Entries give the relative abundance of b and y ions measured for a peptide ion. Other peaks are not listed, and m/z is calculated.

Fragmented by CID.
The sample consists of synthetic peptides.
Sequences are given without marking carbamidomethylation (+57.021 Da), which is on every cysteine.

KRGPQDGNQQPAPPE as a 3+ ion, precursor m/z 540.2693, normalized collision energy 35
220.14 -> 1 = b4^2
245.11 -> 49 = y2
284.17 -> 1 = b5^2
285.20 -> 1 = b2
341.69 -> 5 = b6^2
342.17 -> 346 = y3
342.22 -> 346 = b3
370.20 -> 2 = b7^2
413.20 -> 2 = y4
427.22 -> 1 = b8^2
439.28 -> 1 = b4
491.25 -> 30 = b9^2
510.26 -> 11 = y5
555.28 -> 20 = b10^2
567.34 -> 1 = b5
603.80 -> 5 = b11^2
638.31 -> 4 = y6
639.32 -> 1000 = b12^2
682.36 -> 4 = b6
687.85 -> 140 = b13^2
736.37 -> 24 = b14^2
739.38 -> 1 = b7
745.85 -> 23 = y14^2
766.37 -> 1 = y7
853.43 -> 1 = b8
880.42 -> 1 = y8
937.44 -> 2 = y9
981.49 -> 1 = b9
1052.46 -> 1 = y10
1180.52 -> 1 = y11

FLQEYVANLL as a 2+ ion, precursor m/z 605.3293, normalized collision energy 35
245.19 -> 126 = y2
261.16 -> 12 = b2
359.23 -> 100 = y3
389.22 -> 36 = b3
430.27 -> 579 = y4
518.26 -> 116 = b4
529.33 -> 335 = y5
681.32 -> 364 = b5
692.40 -> 73 = y6
780.39 -> 1000 = b6
821.44 -> 50 = y7
851.43 -> 239 = b7
949.50 -> 39 = y8
965.47 -> 299 = b8
1062.58 -> 14 = y9
1078.56 -> 175 = b9

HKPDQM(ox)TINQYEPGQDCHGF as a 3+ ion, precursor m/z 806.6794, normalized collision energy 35
260.60 -> 1 = y4^2
266.16 -> 21 = b2
318.12 -> 4 = y5^2
360.17 -> 18 = y3
363.21 -> 12 = b3
377.17 -> 7 = b6^2
382.15 -> 16 = y6^2
410.66 -> 13 = y7^2
427.69 -> 19 = b7^2
459.18 -> 224 = y8^2
478.24 -> 52 = b4
484.24 -> 33 = b8^2
520.20 -> 63 = y4
523.70 -> 17 = y9^2
541.26 -> 31 = b9^2
605.24 -> 106 = y10^2
605.29 -> 106 = b10^2
606.30 -> 48 = b5
635.22 -> 80 = y5
669.26 -> 26 = y11^2
686.82 -> 186 = b11^2
726.29 -> 55 = y12^2
751.34 -> 577 = b12^2
753.33 -> 104 = b6
763.28 -> 45 = y6
782.83 -> 38 = y13^2
799.87 -> 15 = b13^2
820.30 -> 59 = y7
828.38 -> 9 = b14^2
833.35 -> 14 = y14^2
854.38 -> 15 = b7
892.41 -> 44 = b15^2
906.87 -> 9 = y15^2
917.36 -> 1000 = y8
949.92 -> 60 = b16^2
967.47 -> 94 = b8
970.90 -> 40 = y16^2
1028.41 -> 86 = y17^2
1029.94 -> 67 = b17^2
1046.40 -> 161 = y9
1076.94 -> 70 = y18^2
1081.51 -> 46 = b9
1126.98 -> 5 = b19^2
1140.99 -> 15 = y19^2
1209.46 -> 116 = y10
1209.57 -> 116 = b10
1337.52 -> 13 = y11
1372.63 -> 20 = b11
1451.56 -> 57 = y12
1501.67 -> 70 = b12
1564.65 -> 1 = y13

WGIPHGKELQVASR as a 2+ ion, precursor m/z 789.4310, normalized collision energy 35
244.11 -> 35 = b2
262.15 -> 10 = y2
333.19 -> 74 = y3
357.19 -> 24 = b3
401.72 -> 1 = y7^2
432.26 -> 44 = y4
453.24 -> 1 = b8^2
454.24 -> 8 = b4
465.77 -> 6 = y8^2
494.28 -> 25 = y9^2
509.78 -> 1 = b9^2
560.32 -> 56 = y5
562.81 -> 314 = y10^2
591.30 -> 63 = b5
611.34 -> 1000 = y11^2
623.34 -> 8 = b11^2
648.33 -> 40 = b6
658.86 -> 36 = b12^2
667.88 -> 111 = y12^2
673.40 -> 148 = y6
696.39 -> 76 = y13^2
702.38 -> 7 = b13^2
776.42 -> 45 = b7
802.44 -> 219 = y7
905.46 -> 25 = b8
930.54 -> 138 = y8
987.56 -> 746 = y9
1018.55 -> 24 = b9
1124.62 -> 108 = y10
1146.61 -> 24 = b10
1221.67 -> 332 = y11
1245.67 -> 34 = b11
1316.71 -> 17 = b12
1334.75 -> 4 = y12
1391.78 -> 3 = y13
1403.74 -> 16 = b13

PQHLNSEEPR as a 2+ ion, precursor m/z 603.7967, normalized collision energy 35
175.12 -> 43 = y1
226.12 -> 195 = b2
272.17 -> 656 = y2
339.17 -> 84 = b6^2
363.18 -> 131 = b3
366.17 -> 3 = y6^2
401.21 -> 141 = y3
403.69 -> 1 = b7^2
422.71 -> 13 = y7^2
476.26 -> 136 = b4
491.24 -> 1000 = y8^2
516.74 -> 10 = b9^2
530.26 -> 78 = y4
555.27 -> 107 = y9^2
590.30 -> 82 = b5
617.29 -> 138 = y5
677.34 -> 58 = b6
731.33 -> 439 = y6
806.38 -> 129 = b7
844.42 -> 401 = y7
935.42 -> 624 = b8
981.47 -> 735 = y8
1032.47 -> 21 = b9
1109.53 -> 8 = y9

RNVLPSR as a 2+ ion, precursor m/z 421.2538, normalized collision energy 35
175.12 -> 437 = y1
236.65 -> 8 = y4^2
242.16 -> 13 = b4^2
262.15 -> 22 = y2
271.15 -> 63 = b2
286.18 -> 18 = y5^2
290.68 -> 18 = b5^2
334.20 -> 11 = b6^2
343.20 -> 154 = y6^2
359.20 -> 248 = y3
370.22 -> 138 = b3
472.29 -> 165 = y4
483.30 -> 1000 = b4
571.36 -> 268 = y5
580.36 -> 24 = b5
667.39 -> 499 = b6
685.40 -> 582 = y6

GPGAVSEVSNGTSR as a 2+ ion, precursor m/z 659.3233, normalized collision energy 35
212.10 -> 17 = b3
262.15 -> 25 = y2
283.14 -> 131 = b4
360.69 -> 1 = y7^2
363.20 -> 22 = y3
382.21 -> 273 = b5
420.22 -> 95 = y4
425.21 -> 3 = y8^2
468.72 -> 2 = y9^2
469.24 -> 44 = b6
518.26 -> 6 = y10^2
534.26 -> 133 = y5
553.78 -> 4 = y11^2
582.29 -> 9 = y12^2
598.28 -> 85 = b7
621.30 -> 402 = y6
630.81 -> 39 = y13^2
697.35 -> 107 = b8
720.36 -> 305 = y7
784.38 -> 47 = b9
849.41 -> 219 = y8
898.43 -> 20 = b10
936.44 -> 1000 = y9
955.45 -> 8 = b11
1035.51 -> 345 = y10
1056.50 -> 10 = b12
1106.54 -> 23 = y11
1143.53 -> 9 = b13
1163.57 -> 39 = y12

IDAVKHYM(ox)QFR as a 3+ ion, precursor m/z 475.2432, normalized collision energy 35
175.12 -> 11 = y1
229.12 -> 101 = b2
299.14 -> 5 = y4^2
300.16 -> 28 = b3
322.19 -> 6 = y2
332.69 -> 6 = b6^2
380.68 -> 81 = y5^2
399.22 -> 272 = b4
414.22 -> 13 = b7^2
449.21 -> 96 = y6^2
450.25 -> 25 = y3
513.25 -> 154 = y7^2
527.32 -> 2 = b5
562.79 -> 82 = y8^2
597.28 -> 16 = y4
598.31 -> 1000 = y9^2
625.31 -> 14 = b10^2
655.82 -> 983 = y10^2
664.38 -> 9 = b6
760.34 -> 19 = y5
897.40 -> 38 = y6
1025.50 -> 2 = y7
1124.57 -> 1 = y8

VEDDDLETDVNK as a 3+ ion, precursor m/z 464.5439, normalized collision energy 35
147.11 -> 35 = y1
229.12 -> 461 = b2
238.13 -> 16 = y4^2
261.16 -> 44 = y2
288.65 -> 35 = y5^2
344.15 -> 396 = b3
353.17 -> 42 = y6^2
360.22 -> 66 = y3
409.72 -> 78 = y7^2
467.23 -> 2 = y8^2
475.25 -> 52 = y4
524.74 -> 16 = y9^2
574.20 -> 1000 = b5
576.30 -> 180 = y5
582.26 -> 68 = y10^2
646.78 -> 19 = y11^2
687.28 -> 674 = b6
705.34 -> 54 = y6
816.33 -> 30 = b7
818.43 -> 5 = y7
917.37 -> 15 = b8
1032.40 -> 1 = b9